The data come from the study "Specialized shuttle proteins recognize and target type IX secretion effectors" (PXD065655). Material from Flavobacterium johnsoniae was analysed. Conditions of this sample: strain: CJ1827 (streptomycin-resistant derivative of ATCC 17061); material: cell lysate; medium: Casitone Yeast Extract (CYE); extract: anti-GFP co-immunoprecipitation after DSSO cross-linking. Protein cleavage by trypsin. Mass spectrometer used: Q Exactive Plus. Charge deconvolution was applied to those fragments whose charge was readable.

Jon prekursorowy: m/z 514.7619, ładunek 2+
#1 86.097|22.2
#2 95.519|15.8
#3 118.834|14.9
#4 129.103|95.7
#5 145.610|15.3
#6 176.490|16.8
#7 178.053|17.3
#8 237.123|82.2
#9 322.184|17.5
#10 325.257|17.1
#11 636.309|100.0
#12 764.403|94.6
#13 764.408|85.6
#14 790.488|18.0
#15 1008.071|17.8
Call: TYKGQEFR
ID confidence: 90%
Theoretical neutral mass: 1027.5087 Da | Intensity explained: 47% | Backbone bonds with an ion: 3 of 7 | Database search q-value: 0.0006 | Measured neutral mass: 1027.509 Da | Order taken from the database: T1-Y2, G4-E6, F7-R8
Fragment assignments: 237.123 a2 | 322.184 y2 | 636.309 y5 | 764.403 y6